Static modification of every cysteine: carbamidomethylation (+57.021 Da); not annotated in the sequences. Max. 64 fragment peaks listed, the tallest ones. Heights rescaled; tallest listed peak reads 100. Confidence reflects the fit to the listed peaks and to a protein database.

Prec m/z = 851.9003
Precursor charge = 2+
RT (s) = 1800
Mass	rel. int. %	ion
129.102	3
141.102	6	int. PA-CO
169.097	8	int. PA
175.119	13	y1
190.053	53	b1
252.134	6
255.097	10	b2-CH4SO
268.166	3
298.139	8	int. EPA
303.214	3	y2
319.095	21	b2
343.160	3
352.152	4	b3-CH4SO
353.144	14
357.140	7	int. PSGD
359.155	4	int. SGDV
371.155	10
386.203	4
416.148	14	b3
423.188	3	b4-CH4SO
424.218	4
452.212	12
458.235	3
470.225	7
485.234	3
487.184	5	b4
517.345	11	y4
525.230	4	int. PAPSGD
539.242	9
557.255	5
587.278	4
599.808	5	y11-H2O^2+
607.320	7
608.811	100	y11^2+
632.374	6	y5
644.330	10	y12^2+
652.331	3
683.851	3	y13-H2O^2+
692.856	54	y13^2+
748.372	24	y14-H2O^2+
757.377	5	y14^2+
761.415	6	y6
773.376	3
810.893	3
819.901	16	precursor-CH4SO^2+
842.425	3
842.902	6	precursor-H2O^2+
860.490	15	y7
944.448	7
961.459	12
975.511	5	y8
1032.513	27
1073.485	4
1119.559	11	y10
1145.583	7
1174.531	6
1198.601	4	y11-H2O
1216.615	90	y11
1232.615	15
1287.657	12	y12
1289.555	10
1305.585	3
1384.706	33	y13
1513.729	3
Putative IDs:
  (ac)-M(ox)EPAPSGDVEDTLKR, probability 99%
Mods: acetylation on the N-terminus and oxidation on M1
Molecular formula: C70H115N19O28S
Calculated mass: 1701.7880 Da
Mass error: -1.1 ppm
Share of listed intensity explained: 74%
Bonds covered: 12 of 14
Measured neutral mass: 1701.786 Da
Order not shown by the fragments: S6-G7, T12-L13

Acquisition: Proteins were digested with trypsin. Fragmentation method: HCD.